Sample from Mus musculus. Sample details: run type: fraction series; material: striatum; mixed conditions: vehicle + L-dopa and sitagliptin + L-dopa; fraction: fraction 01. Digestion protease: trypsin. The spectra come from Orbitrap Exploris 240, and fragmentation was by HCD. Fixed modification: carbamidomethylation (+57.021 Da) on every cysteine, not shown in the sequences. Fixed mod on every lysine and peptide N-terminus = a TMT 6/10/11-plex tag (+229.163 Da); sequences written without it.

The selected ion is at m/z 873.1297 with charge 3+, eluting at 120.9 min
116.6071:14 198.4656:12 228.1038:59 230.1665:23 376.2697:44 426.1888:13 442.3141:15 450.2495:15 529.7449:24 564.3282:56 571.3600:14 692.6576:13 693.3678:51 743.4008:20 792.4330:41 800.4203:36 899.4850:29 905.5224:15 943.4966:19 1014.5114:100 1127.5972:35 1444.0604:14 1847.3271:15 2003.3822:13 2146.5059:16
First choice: VIQ[+0.9840]GDGVDINTLQEIVEGMK [0.98]
Elemental formula: C108[13C]8H195N25[15N]2O38S
Share of listed intensity explained: 68%
Backbone bonds with an ion: 12 of 19
Source protein: Nicotinamide phosphoribosyltransferase (Nampt, Q99KQ4)
Observed mass: 2616.367 Da
Annotation: cleaved tag (230.17); y1 (376.27); b2 (442.31); y3 (564.33); b3 (571.36); y4 (693.37); b5 (743.40); y5 (792.43); b6 (800.42); b7 (899.49); y6 (905.52); b8 (1014.51); b9 (1127.60)